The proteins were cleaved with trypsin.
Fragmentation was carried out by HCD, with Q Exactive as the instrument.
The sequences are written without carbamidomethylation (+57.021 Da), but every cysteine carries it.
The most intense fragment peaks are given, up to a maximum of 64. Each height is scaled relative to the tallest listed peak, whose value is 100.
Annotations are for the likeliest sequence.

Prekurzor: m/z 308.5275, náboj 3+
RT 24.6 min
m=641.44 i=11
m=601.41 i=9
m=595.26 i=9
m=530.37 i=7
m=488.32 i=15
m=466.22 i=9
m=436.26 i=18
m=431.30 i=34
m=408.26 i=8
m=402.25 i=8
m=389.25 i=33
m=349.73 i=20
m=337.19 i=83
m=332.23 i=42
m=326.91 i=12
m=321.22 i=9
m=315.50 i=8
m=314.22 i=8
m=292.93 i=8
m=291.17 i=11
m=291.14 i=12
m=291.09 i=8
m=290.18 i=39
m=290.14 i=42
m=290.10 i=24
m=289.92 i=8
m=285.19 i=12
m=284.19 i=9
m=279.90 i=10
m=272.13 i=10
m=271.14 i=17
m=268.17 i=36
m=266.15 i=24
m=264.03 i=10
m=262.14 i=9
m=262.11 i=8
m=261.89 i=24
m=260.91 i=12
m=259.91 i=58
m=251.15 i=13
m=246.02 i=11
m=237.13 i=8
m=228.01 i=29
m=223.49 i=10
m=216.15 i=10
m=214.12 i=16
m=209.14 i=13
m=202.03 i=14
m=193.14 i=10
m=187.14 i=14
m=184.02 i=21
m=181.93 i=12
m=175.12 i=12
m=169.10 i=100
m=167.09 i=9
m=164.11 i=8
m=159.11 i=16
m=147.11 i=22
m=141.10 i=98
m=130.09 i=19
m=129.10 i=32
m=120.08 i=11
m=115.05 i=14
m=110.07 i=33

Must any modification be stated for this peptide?
Yes. What should be reported: a diglycine remnant of ubiquitin on K7.

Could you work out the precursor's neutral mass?
Neutral mass: 922.561 Da; formula: (m/z − 1.00728) × 3.

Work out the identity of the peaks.
147.11 (y1 +K), 389.25 (y2 +K[GG]), 488.32 (y3 +V), 169.10 (b2 +PA), 266.15 (b3 +P), 337.19 (b4 +A), 436.26 (b5 +V), 129.10 (y1-H2O), 130.09 (y1-NH3), 141.10 (a2), 408.26 (a5), 268.17 (int(PAV))

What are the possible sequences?
PAPAVVK[GG]K [99%]

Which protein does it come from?
Large ribosomal subunit protein eL8 (RPL7A, P62424), residues 14 to 21.